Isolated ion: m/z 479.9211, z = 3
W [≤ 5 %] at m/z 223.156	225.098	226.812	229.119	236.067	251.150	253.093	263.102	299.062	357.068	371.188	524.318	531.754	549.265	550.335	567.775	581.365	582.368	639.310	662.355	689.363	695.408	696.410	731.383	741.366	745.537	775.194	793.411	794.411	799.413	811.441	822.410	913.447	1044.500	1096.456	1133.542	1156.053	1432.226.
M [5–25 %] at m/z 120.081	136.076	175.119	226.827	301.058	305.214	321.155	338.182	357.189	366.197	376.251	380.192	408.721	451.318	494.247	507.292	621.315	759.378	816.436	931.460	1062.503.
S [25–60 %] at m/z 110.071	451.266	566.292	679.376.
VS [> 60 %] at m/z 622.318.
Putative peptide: [+304.2071]-AMDHLDLYR 0.99
Modified residues: a TMTpro tag on the N-terminus; Calculated mass: 1436.7407 Da; Bond coverage: 8 of 8; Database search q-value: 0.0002; Source protein: tRNA threonylcarbamoyladenosine biosynthesis protein TsaE (Bd1933, Q6MLS3)
Ion assignments: {"110.071": "imm. H", "136.076": "imm. Y", "175.119": "y1", "223.156": "int. HL-CO", "225.098": "int. DH-CO", "229.119": "int. LD", "251.150": "int. HL", "253.093": "int. DH", "305.214": "cleaved tag", "321.155": "y2-NH3", "338.182": "y2", "371.188": "b4-H2O^2", "376.251": "b1", "380.192": "b4^2", "408.721": "y6^2", "451.266": "y3", "494.247": "b6^2", "507.292": "b2", "531.754": "y8^2", "549.265": "y4-NH3", "566.292": "y4", "622.318": "b3", "662.355": "y5-NH3", "679.376": "y5", "731.383": "a4", "741.366": "b4-H2O", "759.378": "b4", "799.413": "y6-NH3", "816.436": "y6", "913.447": "y7-H2O", "931.460": "y7", "1044.500": "y8-H2O", "1062.503": "y8"}

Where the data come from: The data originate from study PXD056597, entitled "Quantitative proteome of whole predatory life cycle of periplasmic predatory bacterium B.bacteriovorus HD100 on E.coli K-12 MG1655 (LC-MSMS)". The sample originates from Bdellovibrio bacteriovorus HD100. Sample details: strain: HD100 and K-12 MG1655; material: cell pellet; genotype: wild type; medium: Ca/HEPES buffer. Digest: trypsin. Instrument: Orbitrap Fusion Lumos.